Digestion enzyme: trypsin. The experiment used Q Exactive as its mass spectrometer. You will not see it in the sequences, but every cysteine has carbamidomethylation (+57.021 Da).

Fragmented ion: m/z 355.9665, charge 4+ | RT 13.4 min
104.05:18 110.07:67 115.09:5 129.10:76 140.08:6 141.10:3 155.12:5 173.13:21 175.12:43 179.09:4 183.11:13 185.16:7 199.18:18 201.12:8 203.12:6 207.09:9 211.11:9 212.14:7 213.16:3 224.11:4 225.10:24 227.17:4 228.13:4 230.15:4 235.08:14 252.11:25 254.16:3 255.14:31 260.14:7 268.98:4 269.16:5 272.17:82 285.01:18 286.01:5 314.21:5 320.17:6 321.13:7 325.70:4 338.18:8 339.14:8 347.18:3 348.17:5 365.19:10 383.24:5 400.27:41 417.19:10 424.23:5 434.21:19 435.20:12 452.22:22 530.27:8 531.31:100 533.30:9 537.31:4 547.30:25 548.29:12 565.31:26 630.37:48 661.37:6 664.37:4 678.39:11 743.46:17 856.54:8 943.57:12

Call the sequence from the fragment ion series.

The precursor ion (m/z 355.9665, charge 4+) has a neutral mass of 1419.837 Da.

y series read C-terminus first; origin at water plus a proton (19.018):
y1 175.12: +156.10 = R
y2 272.17: +97.05 = P
y3 400.27: +128.10 = K
y4 531.31: +131.04 = M
y5 630.37: +99.06 = V
y6 743.46: +113.09 = L/I
y7 856.54: +113.08 = L/I
y8 943.57: +87.03 = S
From the last y ion to the whole peptide (MH+): 477.27 = an unresolved gap

b ions, from the N-terminus, starting at a proton (1.007):
b2 227.17: +226.16 = a mass that would fit L/I + L/I
b? 565.31: +338.14 = an unresolved gap
b? 678.39: +113.08 = L/I

Joining the ladders at b 227.17 and y 943.57: 251.11 = a gap consistent with H + N

What the steps support is {226.16}{251.11}SLLVMKPR; they leave the rest open. Read L as L or I.

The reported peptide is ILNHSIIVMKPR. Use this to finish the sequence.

- IL: calculated 226.168, observed 226.16
- NH: calculated 251.102, observed 251.11
Total: 1419.838 Da calculated, 1419.837 Da from the precursor.

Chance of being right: 99%
Peak annotations: y(4) 531.31 | y(2) 272.17 | imm H 110.07 | y(5) 630.37 | y(1) 175.12 | y(3) 400.27 | y(2)-NH3 255.14 | b(5) 565.31 | b(5)-H2O 547.30 | internal NH 252.11 | internal HS 225.10 | internal LNHS 452.22 | internal SI-CO 173.13 | imm M 104.05 | a(2) 199.18 | y(6) 743.46 | internal SI-H2O 183.11 | y(8) 943.57 | b(6) 678.39 | internal LNH 365.19 | internal HS-H2O 207.09 | internal HSI 338.18 | y(7) 856.54 | internal SI 201.12 | internal NHS 339.14 | internal IV-CO 185.16 | internal NHS-H2O 321.13 | internal MK 260.14 | b(6)-NH3 661.37 | internal HSI-H2O 320.17 | y(3)-NH3 383.24 | internal SII 314.21 | a(5) 537.31 | b(2) 227.17 | internal LN 228.13 | internal NH-CO 224.11 | y(2)-H2O 254.16 | internal IV 213.16